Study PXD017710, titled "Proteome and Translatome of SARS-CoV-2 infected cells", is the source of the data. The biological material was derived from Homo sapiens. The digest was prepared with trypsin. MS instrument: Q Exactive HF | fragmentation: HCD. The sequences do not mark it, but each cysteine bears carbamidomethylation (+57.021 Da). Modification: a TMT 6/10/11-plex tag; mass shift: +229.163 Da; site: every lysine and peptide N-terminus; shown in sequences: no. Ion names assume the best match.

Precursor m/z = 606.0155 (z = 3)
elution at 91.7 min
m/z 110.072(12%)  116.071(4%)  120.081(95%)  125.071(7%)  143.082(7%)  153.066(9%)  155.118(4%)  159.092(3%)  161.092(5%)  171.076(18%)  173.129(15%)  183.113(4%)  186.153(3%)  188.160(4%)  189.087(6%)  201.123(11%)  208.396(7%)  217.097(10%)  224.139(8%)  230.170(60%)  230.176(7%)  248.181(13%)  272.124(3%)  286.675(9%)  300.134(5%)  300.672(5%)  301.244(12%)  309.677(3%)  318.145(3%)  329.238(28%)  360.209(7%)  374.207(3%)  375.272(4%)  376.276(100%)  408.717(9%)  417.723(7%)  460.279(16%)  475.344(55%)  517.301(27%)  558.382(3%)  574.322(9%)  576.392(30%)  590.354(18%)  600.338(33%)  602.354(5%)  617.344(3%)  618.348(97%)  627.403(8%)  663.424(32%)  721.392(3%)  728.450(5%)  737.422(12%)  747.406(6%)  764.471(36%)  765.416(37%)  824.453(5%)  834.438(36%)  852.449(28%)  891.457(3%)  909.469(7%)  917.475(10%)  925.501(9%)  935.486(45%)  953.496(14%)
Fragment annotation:
y1 +K 376.28
y2 +V 475.34
y3 +T 576.39
y4 +S 663.42
y5 +T 764.47
b1 +V 329.24
b2 +M 460.28
b3 +G 517.30
b4 +T 618.35
b5 +F 765.42
b6 +S 852.45
b7 +T 953.50
y3-H2O 558.38
b5-H2O 747.41
b6-H2O 834.44
b7-H2O 935.49
a1 301.24
a4 590.35
a5 737.42
a6 824.45
a7 925.50
p-NH3 3+ 600.34
int. ST-CO 161.09
int. ST-H2O 171.08
int. TV-CO 173.13
int. TV-H2O 183.11
int. ST 189.09
int. TV 201.12
imm. F 120.08
intact tag 230.17
ID: VMGTFSTVTSTVK
ID confidence: 0.99
Molecular formula: C75[13C]8H140N16[15N]2O24S
Theoretical neutral mass: 1815.0218 Da
Mass error: +1.6 ppm
Intensity explained: 81%
Bonds covered: 12 of 12
Source protein: Signal recognition particle receptor subunit alpha (SRPRA, P08240)
Location: 374-386
Organism: Homo sapiens
Neutral mass: 1815.025 Da